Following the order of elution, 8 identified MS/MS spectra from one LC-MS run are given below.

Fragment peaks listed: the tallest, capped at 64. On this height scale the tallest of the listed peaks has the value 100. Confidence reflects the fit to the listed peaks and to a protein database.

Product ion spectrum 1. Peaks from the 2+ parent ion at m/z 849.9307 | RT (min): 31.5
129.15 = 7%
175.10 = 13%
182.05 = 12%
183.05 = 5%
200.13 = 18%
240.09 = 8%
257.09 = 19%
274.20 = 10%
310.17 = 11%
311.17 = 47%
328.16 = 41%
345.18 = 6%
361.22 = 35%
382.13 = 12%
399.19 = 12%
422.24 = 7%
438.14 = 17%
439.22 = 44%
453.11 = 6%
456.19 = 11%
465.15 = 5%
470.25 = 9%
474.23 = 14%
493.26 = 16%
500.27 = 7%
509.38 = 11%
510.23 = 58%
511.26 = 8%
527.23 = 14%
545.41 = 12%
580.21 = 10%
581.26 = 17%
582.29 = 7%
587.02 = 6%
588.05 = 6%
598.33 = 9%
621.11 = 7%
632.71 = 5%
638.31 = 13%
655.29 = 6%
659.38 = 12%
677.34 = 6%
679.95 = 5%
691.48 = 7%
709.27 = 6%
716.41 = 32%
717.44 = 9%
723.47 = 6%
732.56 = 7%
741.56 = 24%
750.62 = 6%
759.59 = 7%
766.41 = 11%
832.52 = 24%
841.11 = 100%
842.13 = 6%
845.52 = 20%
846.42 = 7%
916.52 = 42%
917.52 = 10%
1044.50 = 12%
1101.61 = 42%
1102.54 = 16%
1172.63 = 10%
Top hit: QAQQAAGQAEGNALSVR
Assignment confidence: 99%
Other possibilities: n/a
Elemental formula: C68H115N25O26 | Monoisotopic mass: 1697.8445 Da | Matched intensity: 81% | Bonds covered: 15 of 16 | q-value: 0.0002
Peak identities:
m/z 175.10: y1+
m/z 274.20: y2+
m/z 361.22: y3+
m/z 474.23: y4+
m/z 545.41: y5+
m/z 659.38: y6+
m/z 716.41: y7+
m/z 845.52: y8+
m/z 916.52: y9+
m/z 1044.50: y10+
m/z 1101.61: y11+
m/z 1172.63: y12+
m/z 587.02: y12++
m/z 750.62: y15++
m/z 200.13: b2+
m/z 328.16: b3+
m/z 456.19: b4+
m/z 527.23: b5+
m/z 598.33: b6+
m/z 655.29: b7+
m/z 257.09: y2-NH3+
m/z 677.34: y14-H2O++
m/z 741.56: y15-H2O++
m/z 182.05: b2-H2O+
m/z 310.17: b3-H2O+
m/z 311.17: b3-NH3+
m/z 438.14: b4-H2O+
m/z 439.22: b4-NH3+
m/z 509.38: b5-H2O+
m/z 510.23: b5-NH3+
m/z 580.21: b6-H2O+
m/z 581.26: b6-NH3+
m/z 638.31: b7-NH3+
m/z 766.41: b8-NH3+
m/z 841.11: precursor-H2O++
m/z 511.26: b5-NH3+ iso1
m/z 582.29: b6-NH3+ iso1
m/z 717.44: y7+ iso1
m/z 846.42: y8+ iso1
m/z 917.52: y9+ iso1
m/z 1102.54: y11+ iso1

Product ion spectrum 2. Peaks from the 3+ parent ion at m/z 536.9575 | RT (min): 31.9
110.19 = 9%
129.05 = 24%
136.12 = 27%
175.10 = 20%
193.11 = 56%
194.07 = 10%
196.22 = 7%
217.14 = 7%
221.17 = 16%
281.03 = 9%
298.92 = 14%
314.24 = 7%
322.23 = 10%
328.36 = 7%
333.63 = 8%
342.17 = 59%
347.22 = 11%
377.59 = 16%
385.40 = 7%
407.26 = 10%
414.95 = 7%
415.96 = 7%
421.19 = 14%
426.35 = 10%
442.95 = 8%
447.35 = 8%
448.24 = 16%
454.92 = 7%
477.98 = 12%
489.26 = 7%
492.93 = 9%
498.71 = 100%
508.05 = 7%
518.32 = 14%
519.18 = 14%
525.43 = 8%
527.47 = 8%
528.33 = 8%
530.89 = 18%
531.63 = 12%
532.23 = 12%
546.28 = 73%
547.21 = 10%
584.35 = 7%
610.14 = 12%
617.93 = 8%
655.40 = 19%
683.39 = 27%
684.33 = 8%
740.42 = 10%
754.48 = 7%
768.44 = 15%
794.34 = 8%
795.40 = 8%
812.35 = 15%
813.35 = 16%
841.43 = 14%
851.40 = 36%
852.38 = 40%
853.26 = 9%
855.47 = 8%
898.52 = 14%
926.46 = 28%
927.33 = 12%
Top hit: DGNRVLISAHGNSLR
Assignment confidence: 99%
Other possibilities: n/a
Elemental formula: C66H113N25O22 | Monoisotopic mass: 1607.8492 Da | Matched intensity: 47% | Bonds covered: 9 of 14 | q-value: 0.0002
Peak identities:
m/z 175.10: y1+
m/z 489.26: y4+
m/z 546.28: y5+
m/z 683.39: y6+
m/z 342.17: y6++
m/z 754.48: y7+
m/z 377.59: y7++
m/z 841.43: y8+
m/z 421.19: y8++
m/z 477.98: y9++
m/z 498.71: y14+++
m/z 655.40: b6+
m/z 328.36: b6++
m/z 768.44: b7+
m/z 855.47: b8+
m/z 926.46: b9+
m/z 532.23: b10++
m/z 617.93: b12++
m/z 454.92: b9-H2O++
m/z 110.19: H immonium
m/z 547.21: y5+ iso1
m/z 684.33: y6+ iso1
m/z 927.33: b9+ iso1

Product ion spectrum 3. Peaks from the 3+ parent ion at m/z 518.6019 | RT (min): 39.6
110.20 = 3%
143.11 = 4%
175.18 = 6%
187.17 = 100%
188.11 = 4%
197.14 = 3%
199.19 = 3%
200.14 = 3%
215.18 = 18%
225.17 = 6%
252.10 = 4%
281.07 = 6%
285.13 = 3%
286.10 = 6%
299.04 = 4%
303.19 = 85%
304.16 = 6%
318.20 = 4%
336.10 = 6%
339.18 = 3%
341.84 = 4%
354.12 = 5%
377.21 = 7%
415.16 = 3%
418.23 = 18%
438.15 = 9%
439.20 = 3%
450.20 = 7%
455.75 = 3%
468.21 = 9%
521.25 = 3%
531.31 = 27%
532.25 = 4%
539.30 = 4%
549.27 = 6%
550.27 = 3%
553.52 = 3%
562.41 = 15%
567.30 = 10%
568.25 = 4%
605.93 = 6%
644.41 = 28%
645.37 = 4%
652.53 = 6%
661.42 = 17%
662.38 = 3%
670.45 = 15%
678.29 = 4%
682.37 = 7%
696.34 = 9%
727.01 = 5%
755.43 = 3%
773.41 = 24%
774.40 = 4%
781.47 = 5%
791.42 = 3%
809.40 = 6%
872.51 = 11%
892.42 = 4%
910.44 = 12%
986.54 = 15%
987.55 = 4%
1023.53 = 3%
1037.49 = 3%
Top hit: TLESHNVEIIDQR
Assignment confidence: 99%
Other possibilities: n/a
Elemental formula: C65H108N20O24 | Monoisotopic mass: 1552.7845 Da | Matched intensity: 73% | Bonds covered: 12 of 12 | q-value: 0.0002
Peak identities:
m/z 175.18: y1+
m/z 303.19: y2+
m/z 418.23: y3+
m/z 531.31: y4+
m/z 644.41: y5+
m/z 773.41: y6+
m/z 872.51: y7+
m/z 986.54: y8+
m/z 562.41: y9++
m/z 605.93: y10++
m/z 670.45: y11++
m/z 727.01: y12++
m/z 215.18: b2+
m/z 682.37: b6+
m/z 341.84: b6++
m/z 781.47: b7+
m/z 910.44: b8+
m/z 455.75: b8++
m/z 1023.53: b9+
m/z 755.43: y6-H2O+
m/z 661.42: y11-H2O++
m/z 197.14: b2-H2O+
m/z 892.42: b8-H2O+
m/z 187.17: a2+
m/z 110.20: H immonium
m/z 532.25: y4+ iso1
m/z 645.37: y5+ iso1
m/z 774.40: y6+ iso1
m/z 987.55: y8+ iso1

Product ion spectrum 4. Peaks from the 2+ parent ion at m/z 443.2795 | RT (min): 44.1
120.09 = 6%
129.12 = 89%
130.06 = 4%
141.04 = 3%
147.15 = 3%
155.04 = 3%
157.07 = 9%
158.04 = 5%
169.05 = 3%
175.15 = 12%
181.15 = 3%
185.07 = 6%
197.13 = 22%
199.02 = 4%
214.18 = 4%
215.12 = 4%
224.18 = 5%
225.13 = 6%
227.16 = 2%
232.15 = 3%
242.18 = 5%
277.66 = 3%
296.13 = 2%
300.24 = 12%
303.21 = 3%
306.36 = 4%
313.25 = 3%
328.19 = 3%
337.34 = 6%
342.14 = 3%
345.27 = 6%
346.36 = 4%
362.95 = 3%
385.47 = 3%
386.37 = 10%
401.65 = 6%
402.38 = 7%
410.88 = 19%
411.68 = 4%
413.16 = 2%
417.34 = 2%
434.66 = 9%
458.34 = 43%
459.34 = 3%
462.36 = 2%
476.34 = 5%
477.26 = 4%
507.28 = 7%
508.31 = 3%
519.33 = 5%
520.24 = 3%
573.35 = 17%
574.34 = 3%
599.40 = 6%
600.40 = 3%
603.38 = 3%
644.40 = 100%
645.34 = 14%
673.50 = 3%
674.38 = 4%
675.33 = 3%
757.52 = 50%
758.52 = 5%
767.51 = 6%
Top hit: KIADLLGR
Assignment confidence: 99%
Other possibilities: n/a
Elemental formula: C39H72N12O11 | Monoisotopic mass: 884.5444 Da | Matched intensity: 48% | Bonds covered: 7 of 7 | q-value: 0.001
Peak identities:
m/z 175.15: y1+
m/z 232.15: y2+
m/z 345.27: y3+
m/z 458.34: y4+
m/z 573.35: y5+
m/z 644.40: y6+
m/z 757.52: y7+
m/z 242.18: b2+
m/z 313.25: b3+
m/z 157.07: y1-H2O+
m/z 215.12: y2-NH3+
m/z 328.19: y3-NH3+
m/z 224.18: b2-H2O+
m/z 225.13: b2-NH3+
m/z 296.13: b3-NH3+
m/z 459.34: y4+ iso1
m/z 574.34: y5+ iso1
m/z 645.34: y6+ iso1
m/z 758.52: y7+ iso1

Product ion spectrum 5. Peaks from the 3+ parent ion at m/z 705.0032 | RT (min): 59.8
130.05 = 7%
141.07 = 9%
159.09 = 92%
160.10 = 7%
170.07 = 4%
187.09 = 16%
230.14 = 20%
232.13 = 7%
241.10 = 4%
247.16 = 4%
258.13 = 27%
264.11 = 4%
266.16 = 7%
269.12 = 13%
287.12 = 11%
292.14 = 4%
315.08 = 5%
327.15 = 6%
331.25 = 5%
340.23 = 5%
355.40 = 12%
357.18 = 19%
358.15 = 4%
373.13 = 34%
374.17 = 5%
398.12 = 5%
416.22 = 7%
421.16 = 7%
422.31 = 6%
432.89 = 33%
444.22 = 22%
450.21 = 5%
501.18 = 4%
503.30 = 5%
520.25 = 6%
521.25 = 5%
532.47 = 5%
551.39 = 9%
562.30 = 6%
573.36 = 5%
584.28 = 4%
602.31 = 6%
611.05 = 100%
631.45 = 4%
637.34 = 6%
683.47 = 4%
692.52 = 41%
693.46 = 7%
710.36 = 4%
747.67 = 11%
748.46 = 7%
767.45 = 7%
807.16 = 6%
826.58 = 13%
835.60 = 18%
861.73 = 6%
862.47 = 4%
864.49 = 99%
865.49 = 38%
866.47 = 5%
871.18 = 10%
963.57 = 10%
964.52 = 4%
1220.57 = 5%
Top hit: GEWAGTQYPC[Carbamidomethyl]VPGHEIVGR
Assignment confidence: 99%
Other possibilities: n/a
Elemental formula: C93H137N27O28S | Monoisotopic mass: 2111.9847 Da | Matched intensity: 71% | Bonds covered: 14 of 18 | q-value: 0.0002
Peak identities:
m/z 232.13: y2+
m/z 331.25: y3+
m/z 573.36: y5+
m/z 287.12: y5++
m/z 710.36: y6+
m/z 767.45: y7+
m/z 864.49: y8+
m/z 432.89: y8++
m/z 963.57: y9+
m/z 562.30: y10++
m/z 1220.57: y11+
m/z 611.05: y11++
m/z 692.52: y12++
m/z 807.16: y14++
m/z 871.18: y16++
m/z 187.09: b2+
m/z 373.13: b3+
m/z 501.18: b5+
m/z 602.31: b6+
m/z 747.67: y13-H2O++
m/z 584.28: b6-H2O+
m/z 416.22: a4+
m/z 444.22: b4+ or y4+
m/z 826.58: b15-H2O++ or y15-H2O++
m/z 835.60: y15++ or b15++
m/z 159.09: W immonium
m/z 374.17: b3+ iso1
m/z 865.49: y8+ iso1
m/z 964.52: y9+ iso1

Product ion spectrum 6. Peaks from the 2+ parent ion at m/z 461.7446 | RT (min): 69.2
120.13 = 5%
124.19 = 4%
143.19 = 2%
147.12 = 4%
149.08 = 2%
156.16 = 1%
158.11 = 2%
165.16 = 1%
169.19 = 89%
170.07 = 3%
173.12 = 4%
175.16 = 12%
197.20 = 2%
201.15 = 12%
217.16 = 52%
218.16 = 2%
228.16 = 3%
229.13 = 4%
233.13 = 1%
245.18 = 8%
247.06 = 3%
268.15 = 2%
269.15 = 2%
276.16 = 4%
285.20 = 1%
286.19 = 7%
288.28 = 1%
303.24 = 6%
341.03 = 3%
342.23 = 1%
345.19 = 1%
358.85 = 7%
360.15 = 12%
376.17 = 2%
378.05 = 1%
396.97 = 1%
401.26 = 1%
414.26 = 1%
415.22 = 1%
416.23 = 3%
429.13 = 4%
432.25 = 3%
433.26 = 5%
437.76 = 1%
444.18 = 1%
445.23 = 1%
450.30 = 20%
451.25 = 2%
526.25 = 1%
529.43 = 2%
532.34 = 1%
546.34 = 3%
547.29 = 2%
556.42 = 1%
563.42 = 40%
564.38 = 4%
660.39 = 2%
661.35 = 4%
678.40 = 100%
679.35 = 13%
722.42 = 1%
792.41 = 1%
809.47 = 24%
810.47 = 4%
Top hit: LMDLFQR
Assignment confidence: 99%
Other possibilities: n/a
Elemental formula: C41H67N11O11S | Monoisotopic mass: 921.4742 Da | Matched intensity: 63% | Bonds covered: 6 of 6 | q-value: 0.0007
Peak identities:
m/z 175.16: y1+
m/z 303.24: y2+
m/z 450.30: y3+
m/z 563.42: y4+
m/z 678.40: y5+
m/z 809.47: y6+
m/z 245.18: b2+
m/z 360.15: b3+
m/z 286.19: y2-NH3+
m/z 432.25: y3-H2O+
m/z 433.26: y3-NH3+
m/z 546.34: y4-NH3+
m/z 661.35: y5-NH3+
m/z 217.16: a2+
m/z 120.13: F immonium
m/z 451.25: y3+ iso1
m/z 564.38: y4+ iso1
m/z 679.35: y5+ iso1
m/z 810.47: y6+ iso1

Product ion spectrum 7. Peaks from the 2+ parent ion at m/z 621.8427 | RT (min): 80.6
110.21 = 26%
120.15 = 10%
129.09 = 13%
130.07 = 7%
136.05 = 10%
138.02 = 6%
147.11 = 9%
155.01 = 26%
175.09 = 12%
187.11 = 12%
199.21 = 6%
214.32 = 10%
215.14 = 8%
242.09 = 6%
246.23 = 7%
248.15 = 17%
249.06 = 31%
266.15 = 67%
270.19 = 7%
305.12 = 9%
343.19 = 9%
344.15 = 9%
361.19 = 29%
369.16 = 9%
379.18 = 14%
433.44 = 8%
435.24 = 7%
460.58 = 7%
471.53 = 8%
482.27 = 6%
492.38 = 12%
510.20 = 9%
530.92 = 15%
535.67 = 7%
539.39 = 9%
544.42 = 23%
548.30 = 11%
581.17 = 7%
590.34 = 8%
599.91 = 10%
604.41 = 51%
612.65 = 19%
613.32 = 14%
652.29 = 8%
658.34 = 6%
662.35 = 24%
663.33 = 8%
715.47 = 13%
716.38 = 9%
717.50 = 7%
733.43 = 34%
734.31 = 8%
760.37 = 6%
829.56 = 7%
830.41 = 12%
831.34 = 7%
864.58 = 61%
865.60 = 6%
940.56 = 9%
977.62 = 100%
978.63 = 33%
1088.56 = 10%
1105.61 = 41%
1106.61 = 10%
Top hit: HQLMAGLGLRF
Assignment confidence: 99%
Other possibilities: n/a
Elemental formula: C56H91N17O13S | Monoisotopic mass: 1241.6703 Da | Matched intensity: 57% | Bonds covered: 8 of 10 | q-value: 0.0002
Peak identities:
m/z 435.24: y3+
m/z 492.38: y4+
m/z 662.35: y6+
m/z 733.43: y7+
m/z 864.58: y8+
m/z 977.62: y9+
m/z 1105.61: y10+
m/z 266.15: b2+
m/z 379.18: b3+
m/z 510.20: b4+
m/z 581.17: b5+
m/z 539.39: b10++
m/z 305.12: y2-NH3+
m/z 715.47: y7-H2O+
m/z 1088.56: y10-NH3+
m/z 248.15: b2-H2O+
m/z 249.06: b2-NH3+
m/z 361.19: b3-H2O+
m/z 482.27: a4+
m/z 612.65: precursor-H2O++
m/z 120.15: F immonium
m/z 663.33: y6+ iso1
m/z 865.60: y8+ iso1
m/z 978.63: y9+ iso1
m/z 1106.61: y10+ iso1

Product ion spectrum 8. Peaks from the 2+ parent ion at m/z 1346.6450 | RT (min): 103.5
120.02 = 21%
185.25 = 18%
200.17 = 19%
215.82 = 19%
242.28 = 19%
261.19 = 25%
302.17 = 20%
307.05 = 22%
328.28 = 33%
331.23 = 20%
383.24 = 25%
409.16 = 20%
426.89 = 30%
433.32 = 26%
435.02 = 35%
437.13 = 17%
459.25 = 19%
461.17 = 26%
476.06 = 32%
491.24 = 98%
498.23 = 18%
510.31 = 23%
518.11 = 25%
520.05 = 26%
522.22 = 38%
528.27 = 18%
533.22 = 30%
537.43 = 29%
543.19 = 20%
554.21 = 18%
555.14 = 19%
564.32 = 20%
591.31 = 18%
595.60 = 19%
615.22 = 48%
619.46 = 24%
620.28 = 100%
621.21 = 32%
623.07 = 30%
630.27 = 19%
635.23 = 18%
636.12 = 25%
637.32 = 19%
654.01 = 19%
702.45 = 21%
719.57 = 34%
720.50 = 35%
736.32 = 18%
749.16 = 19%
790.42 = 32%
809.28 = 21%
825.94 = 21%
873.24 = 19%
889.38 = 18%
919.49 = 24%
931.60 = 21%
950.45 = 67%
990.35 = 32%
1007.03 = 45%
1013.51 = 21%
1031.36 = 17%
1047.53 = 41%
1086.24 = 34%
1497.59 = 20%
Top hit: LVDSTFADTVFFTNSGAEAVEC[Carbamidomethyl]AIK
Assignment confidence: 90%
Other possibilities: n/a
Elemental formula: C119H182N28O41S | Monoisotopic mass: 2691.2738 Da | Matched intensity: 35% | Bonds covered: 11 of 24 | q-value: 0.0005
Peak identities:
m/z 331.23: y3+
m/z 491.24: y4+
m/z 620.28: y5+
m/z 719.57: y6+
m/z 790.42: y7+
m/z 919.49: y8+
m/z 990.35: y9+
m/z 1047.53: y10+
m/z 749.16: y14++
m/z 328.28: b3+
m/z 950.45: b9+
m/z 242.28: y2-H2O+
m/z 498.23: b5-H2O+
m/z 185.25: a2+
m/z 120.02: F immonium
m/z 621.21: y5+ iso1

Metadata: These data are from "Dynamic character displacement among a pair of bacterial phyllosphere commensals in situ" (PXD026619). The study's record names Rhizobium sp. Leaf68 and Sphingomonas sp. Leaf257. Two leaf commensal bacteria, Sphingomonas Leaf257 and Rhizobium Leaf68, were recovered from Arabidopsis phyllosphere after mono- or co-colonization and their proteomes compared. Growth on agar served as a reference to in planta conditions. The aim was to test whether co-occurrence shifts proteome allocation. Digest: trypsin. How were the spectra acquired? On Orbitrap Fusion, using HCD. Fragment m/z values are accurate only to about 0.5.